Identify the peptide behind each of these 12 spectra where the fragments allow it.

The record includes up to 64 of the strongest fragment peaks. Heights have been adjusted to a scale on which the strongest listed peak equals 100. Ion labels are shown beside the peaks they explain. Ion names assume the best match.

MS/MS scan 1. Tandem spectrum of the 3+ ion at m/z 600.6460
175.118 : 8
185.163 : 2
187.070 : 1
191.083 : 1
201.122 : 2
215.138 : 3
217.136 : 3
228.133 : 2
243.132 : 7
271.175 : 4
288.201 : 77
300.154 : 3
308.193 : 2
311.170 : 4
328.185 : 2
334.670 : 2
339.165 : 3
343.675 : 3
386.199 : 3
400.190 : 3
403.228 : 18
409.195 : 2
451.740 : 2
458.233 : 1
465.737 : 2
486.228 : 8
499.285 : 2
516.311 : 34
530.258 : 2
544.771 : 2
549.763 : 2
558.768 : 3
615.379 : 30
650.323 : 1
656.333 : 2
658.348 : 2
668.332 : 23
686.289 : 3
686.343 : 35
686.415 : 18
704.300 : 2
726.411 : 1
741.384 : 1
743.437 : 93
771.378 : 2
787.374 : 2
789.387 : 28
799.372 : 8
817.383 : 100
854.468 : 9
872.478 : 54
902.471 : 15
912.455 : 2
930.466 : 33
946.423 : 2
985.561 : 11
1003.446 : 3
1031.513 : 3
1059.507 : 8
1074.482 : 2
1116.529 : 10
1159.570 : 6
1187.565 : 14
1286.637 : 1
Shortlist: unassigned

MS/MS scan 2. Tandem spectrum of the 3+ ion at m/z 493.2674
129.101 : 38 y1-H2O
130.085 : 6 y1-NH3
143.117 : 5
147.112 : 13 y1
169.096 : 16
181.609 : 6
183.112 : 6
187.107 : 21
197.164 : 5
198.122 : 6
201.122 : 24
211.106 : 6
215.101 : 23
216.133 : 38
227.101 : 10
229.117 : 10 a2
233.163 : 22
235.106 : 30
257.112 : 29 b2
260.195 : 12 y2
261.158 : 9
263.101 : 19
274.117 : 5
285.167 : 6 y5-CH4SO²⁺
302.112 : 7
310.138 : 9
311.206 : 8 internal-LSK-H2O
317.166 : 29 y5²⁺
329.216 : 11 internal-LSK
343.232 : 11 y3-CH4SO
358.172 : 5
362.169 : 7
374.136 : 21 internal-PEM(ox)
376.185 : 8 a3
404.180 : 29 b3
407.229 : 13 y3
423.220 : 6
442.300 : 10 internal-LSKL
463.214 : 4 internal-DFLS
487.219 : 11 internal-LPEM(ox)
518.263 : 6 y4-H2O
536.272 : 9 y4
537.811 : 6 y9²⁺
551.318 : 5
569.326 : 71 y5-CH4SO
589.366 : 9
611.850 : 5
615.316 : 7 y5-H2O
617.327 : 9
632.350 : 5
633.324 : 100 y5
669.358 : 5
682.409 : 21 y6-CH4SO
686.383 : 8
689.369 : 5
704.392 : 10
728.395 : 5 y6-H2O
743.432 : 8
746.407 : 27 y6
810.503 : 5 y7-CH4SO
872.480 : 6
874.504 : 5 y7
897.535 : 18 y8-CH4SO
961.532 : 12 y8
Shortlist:
1. (ac)-VDFLSKLPEM(ox)LK 80%
2. anything else 20%

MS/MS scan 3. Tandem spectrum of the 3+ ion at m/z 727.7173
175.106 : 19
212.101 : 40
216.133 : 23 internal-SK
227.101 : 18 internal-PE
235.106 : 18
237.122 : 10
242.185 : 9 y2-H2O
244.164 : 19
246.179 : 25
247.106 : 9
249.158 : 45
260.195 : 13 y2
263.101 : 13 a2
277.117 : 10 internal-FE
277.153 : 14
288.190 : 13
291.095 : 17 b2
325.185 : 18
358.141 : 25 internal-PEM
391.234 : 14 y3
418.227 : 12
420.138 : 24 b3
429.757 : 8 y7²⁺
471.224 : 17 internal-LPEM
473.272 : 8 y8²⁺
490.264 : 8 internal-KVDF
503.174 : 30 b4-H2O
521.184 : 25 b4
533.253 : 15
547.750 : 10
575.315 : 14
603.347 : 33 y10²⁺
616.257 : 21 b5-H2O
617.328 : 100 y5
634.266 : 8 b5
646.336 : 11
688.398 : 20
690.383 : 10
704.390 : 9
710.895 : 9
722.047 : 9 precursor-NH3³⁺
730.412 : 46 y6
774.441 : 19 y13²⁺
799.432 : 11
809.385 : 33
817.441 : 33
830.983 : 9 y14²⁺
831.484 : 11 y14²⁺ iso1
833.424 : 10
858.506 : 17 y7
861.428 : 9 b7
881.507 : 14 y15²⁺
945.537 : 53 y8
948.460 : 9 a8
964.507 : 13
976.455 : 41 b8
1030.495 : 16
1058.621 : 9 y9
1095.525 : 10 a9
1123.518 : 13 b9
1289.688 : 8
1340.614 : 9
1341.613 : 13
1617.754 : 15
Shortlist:
1. (fo)-DFETLKVDFLSKLPEMLK 80%
2. anything else 20%

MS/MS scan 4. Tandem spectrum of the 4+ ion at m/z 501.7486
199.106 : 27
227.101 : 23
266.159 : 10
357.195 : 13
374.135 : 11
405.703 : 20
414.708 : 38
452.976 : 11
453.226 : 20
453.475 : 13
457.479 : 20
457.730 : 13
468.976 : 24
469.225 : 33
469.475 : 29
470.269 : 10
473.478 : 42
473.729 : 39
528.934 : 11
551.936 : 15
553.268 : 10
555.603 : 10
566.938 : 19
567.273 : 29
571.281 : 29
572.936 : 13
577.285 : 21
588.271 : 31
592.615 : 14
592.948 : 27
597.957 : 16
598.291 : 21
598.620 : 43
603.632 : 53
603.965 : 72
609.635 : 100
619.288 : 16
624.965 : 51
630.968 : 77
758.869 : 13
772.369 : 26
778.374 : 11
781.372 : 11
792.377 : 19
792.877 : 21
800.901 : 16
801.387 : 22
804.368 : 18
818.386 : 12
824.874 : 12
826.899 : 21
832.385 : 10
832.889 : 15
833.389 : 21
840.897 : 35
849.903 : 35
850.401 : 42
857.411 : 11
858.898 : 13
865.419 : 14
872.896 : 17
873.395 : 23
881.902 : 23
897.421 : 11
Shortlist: unidentified

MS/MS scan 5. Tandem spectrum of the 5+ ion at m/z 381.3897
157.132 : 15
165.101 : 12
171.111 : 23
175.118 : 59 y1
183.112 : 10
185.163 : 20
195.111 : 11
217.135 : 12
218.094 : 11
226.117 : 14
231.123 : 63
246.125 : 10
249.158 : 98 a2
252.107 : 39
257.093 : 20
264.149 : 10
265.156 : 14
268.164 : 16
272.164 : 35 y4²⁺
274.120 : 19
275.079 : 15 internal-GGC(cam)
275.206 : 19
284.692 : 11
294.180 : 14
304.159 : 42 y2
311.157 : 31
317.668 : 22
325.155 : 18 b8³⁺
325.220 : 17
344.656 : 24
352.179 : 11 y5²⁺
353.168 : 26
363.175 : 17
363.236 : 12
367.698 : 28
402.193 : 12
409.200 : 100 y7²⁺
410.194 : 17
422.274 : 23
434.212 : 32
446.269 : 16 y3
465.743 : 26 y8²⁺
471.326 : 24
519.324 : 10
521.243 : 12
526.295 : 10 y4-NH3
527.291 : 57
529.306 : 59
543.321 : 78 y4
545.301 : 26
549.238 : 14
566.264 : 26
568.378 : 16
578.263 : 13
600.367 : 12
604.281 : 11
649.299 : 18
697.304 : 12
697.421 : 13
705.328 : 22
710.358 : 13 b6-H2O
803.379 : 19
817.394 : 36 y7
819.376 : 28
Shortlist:
1. YIADKHNMLGGC(cam)PK(me)ER 40%
2. anything else 60%

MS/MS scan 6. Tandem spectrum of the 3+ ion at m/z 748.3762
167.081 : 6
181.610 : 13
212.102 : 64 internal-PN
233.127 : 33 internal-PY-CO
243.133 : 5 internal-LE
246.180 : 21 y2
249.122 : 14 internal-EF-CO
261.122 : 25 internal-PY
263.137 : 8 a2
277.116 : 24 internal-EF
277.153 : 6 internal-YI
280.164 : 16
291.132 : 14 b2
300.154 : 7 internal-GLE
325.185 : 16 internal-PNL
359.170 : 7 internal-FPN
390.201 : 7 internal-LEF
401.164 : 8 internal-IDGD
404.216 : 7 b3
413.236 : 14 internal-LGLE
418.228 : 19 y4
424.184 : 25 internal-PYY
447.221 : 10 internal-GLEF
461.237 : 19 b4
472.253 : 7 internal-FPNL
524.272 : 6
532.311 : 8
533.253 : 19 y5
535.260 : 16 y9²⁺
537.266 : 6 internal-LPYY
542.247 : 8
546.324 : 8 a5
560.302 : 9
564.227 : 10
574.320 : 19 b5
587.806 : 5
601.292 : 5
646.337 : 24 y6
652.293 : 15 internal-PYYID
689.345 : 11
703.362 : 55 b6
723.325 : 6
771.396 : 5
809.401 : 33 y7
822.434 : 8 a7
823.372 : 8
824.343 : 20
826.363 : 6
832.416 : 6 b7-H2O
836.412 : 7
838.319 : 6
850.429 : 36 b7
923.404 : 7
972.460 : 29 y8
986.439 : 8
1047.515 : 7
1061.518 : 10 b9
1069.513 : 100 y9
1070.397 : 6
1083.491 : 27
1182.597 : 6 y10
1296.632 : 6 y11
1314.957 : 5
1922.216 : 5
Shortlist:
1. FE(me)LGLEFPNLPYYIDGDVK 60%
2. FELGLE(me)FPNLPYYIDGDVK 25%
3. anything else 15%
Localization is not certain.

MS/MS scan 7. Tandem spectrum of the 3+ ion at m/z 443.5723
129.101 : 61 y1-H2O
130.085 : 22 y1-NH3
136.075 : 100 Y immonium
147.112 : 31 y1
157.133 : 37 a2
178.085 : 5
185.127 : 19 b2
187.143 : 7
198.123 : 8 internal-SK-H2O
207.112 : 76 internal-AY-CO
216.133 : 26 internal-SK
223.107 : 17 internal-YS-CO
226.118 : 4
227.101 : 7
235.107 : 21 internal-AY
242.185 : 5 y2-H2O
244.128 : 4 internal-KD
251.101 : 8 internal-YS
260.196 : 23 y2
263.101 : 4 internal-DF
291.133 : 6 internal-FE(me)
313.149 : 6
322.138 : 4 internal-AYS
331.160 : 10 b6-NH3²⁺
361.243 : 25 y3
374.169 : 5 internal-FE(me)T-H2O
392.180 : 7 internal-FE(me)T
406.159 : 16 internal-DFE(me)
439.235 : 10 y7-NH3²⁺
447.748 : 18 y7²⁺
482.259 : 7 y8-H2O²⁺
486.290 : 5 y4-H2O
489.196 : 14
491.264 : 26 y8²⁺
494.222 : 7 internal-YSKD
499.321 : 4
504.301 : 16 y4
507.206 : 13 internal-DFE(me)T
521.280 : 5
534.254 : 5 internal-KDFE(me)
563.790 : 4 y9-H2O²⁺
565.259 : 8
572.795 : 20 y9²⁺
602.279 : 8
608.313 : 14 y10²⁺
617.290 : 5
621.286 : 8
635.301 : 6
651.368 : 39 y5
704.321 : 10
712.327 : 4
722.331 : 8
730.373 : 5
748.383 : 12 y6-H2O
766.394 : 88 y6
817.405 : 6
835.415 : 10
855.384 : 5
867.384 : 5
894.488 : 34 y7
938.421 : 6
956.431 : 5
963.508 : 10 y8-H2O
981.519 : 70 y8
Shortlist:
1. IAYSKDFE(me)TLK 90%
Theoretical neutral mass: 1327.7024 Da
Cleavages seen: 10 of 10
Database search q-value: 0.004

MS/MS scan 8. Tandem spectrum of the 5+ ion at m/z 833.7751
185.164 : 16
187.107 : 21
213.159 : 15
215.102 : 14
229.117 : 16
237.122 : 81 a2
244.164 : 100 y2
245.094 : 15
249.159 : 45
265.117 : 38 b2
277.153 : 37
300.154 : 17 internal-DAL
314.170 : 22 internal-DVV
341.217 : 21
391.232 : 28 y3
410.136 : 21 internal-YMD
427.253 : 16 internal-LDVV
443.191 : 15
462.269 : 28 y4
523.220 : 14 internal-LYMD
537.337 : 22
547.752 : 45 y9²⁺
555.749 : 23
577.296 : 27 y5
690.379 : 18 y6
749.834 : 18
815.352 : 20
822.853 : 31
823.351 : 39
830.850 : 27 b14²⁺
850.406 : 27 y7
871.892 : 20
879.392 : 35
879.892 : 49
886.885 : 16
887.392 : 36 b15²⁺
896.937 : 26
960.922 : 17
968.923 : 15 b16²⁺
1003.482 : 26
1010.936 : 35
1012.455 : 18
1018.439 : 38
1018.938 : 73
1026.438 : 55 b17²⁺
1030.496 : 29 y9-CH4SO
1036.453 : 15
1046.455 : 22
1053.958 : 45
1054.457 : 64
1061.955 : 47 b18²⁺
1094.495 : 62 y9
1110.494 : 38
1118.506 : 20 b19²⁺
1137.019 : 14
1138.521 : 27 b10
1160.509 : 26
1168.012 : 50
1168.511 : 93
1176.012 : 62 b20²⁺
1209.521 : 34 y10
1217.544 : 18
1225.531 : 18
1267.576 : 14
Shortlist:
1. TYLNGDHVTHPDFM(diox)LYDALDVVLYMDPM(ox)C(cam)LDAFPK 75%
2. TYLNGDHVTHPDFM(diox)LYDALDVVLYMDP(ox)MC(cam)LDAFPK 5%
3. anything else 20%
Localization is not certain.

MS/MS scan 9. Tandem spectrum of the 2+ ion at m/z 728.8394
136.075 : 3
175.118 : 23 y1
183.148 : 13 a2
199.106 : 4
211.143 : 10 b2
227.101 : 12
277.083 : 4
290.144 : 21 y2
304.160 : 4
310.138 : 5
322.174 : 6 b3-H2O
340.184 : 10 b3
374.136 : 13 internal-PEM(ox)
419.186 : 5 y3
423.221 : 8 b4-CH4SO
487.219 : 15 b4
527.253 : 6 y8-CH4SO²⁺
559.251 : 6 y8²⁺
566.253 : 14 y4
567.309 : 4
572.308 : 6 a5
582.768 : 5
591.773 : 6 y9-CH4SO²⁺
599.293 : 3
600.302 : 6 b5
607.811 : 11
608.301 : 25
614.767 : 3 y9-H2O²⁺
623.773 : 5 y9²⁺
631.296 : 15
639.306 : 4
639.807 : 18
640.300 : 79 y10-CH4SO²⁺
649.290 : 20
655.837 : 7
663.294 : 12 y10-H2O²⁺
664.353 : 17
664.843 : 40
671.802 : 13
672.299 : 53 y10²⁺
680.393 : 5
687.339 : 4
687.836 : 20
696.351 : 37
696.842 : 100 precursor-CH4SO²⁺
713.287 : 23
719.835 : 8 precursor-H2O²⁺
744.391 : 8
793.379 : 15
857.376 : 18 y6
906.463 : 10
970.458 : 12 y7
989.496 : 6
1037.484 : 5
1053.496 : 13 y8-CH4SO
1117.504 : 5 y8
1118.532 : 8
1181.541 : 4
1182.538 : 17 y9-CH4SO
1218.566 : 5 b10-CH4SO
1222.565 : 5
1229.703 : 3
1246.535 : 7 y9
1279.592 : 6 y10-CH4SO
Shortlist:
1. LPEM(ox)LKM(diox)FEDR 90%
Theoretical neutral mass: 1455.6738 Da
Cleavages seen: 9 of 10
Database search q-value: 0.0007

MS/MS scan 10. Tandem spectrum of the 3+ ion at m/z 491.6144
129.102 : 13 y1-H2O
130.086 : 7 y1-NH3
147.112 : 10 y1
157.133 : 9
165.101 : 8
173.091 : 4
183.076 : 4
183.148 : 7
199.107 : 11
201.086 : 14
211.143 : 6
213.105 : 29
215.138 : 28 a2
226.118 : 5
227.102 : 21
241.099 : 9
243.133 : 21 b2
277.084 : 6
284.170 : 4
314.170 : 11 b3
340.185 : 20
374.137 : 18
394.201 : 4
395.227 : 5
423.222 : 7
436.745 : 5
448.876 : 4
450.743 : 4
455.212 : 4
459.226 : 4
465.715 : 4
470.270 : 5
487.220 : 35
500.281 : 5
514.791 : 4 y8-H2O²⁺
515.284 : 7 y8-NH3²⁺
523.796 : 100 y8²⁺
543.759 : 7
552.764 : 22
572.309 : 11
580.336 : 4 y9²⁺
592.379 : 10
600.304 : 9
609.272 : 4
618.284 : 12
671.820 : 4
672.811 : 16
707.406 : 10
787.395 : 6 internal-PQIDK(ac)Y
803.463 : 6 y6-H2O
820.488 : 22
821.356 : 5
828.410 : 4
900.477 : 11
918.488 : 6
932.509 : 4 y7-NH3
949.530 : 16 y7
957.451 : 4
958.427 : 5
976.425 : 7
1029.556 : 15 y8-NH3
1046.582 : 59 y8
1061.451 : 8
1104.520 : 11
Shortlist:
1. IEAIPQIDK(ac)YLK 30%
2. anything else 70%

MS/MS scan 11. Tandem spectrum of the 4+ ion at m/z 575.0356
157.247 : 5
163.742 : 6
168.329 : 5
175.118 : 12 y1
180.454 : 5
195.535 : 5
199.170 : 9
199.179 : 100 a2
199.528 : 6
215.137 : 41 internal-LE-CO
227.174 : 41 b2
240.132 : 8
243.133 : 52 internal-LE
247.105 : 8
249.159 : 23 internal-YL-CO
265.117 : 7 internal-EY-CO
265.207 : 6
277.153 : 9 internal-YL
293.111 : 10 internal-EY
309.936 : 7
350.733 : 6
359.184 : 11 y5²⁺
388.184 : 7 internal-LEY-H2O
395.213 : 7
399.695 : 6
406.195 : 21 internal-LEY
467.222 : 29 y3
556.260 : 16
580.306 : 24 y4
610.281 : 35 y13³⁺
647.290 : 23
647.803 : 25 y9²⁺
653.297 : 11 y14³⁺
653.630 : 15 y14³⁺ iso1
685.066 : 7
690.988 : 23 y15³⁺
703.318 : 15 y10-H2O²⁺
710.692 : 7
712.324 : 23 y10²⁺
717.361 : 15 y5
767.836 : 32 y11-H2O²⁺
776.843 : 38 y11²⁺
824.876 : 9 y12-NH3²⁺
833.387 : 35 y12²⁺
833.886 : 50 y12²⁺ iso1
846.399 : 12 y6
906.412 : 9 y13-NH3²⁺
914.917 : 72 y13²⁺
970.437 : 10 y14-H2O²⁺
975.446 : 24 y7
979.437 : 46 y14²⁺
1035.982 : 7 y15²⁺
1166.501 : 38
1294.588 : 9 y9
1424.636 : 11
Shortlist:
1. LLLEYLEEK(fo)YEEHLYER 40%
2. anything else 60%

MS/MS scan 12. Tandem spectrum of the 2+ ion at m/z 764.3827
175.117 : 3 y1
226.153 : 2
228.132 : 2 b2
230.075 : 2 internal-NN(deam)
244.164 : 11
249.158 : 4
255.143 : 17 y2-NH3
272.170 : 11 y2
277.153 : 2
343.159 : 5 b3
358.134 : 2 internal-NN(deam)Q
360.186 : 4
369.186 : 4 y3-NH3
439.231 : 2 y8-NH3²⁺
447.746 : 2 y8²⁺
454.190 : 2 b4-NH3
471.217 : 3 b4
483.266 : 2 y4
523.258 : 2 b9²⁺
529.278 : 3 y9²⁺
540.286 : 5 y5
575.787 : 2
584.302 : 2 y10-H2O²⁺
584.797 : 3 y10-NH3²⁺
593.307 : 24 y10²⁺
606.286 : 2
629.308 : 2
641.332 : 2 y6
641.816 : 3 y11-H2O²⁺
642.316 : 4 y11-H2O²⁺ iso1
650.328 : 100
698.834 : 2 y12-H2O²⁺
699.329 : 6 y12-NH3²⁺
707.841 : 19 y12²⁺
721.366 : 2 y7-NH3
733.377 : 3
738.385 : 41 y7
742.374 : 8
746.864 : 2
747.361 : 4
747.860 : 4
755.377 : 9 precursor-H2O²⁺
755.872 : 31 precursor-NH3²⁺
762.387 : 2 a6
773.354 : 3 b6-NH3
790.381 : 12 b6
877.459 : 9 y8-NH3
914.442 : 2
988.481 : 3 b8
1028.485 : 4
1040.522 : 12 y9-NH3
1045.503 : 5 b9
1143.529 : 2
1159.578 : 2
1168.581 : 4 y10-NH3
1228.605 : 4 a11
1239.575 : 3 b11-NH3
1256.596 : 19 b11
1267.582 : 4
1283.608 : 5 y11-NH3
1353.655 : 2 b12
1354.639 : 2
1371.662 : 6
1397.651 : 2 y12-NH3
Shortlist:
1. LNN(deam)QYRPTGPNPR 75%
2. LN(deam)NQYRPTGPNPR 25%
Localization is not certain.

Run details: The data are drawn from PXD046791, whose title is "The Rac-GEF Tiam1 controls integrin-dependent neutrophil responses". Biological source: Mus musculus. Sample details: material: neutrophils; treatment: fMLP; bait GST-Rac1-G15A; extract: GST-Rac1-G15A pull-down, high-pH reversed-phase fractions. For digestion, trypsin was used. The instrument was Orbitrap Fusion Lumos, and the fragmentation method was HCD.